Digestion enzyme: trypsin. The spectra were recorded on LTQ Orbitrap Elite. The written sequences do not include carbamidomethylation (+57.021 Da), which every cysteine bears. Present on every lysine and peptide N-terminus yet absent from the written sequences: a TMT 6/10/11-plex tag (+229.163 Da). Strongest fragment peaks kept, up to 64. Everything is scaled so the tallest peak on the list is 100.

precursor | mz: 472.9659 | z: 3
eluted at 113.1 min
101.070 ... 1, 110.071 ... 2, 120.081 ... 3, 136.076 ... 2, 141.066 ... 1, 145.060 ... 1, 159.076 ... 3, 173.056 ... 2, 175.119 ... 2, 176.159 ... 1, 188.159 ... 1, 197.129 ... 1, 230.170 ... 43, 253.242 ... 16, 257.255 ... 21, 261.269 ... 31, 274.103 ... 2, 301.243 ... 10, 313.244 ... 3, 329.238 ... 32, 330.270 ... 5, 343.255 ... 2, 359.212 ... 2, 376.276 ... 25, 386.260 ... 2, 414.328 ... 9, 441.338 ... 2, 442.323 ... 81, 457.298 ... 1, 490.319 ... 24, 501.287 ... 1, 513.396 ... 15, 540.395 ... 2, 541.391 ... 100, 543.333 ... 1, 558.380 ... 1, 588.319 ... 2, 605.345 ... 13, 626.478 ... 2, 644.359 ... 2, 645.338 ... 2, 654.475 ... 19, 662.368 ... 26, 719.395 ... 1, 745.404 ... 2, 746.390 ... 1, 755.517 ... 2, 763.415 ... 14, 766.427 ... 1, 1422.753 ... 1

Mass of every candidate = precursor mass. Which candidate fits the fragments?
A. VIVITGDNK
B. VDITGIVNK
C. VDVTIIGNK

It's A: VIVITGDNK.

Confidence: almost certain, 99%
Peak annotations:
376.276: y1
490.319: y2
605.345: y3
662.368: y4
763.415: y5
329.238: b1
442.323: b2
541.391: b3
654.475: b4
755.517: b5
588.319: y3-17
644.359: y4-18
645.338: y4-17
745.404: y5-18
746.390: y5-17
301.243: a1
414.328: a2
513.396: a3
626.478: a4
141.066: int TG-18
145.060: int GD-28
159.076: int TG
173.056: int GD
274.103: int TGD
230.170: cleaved tag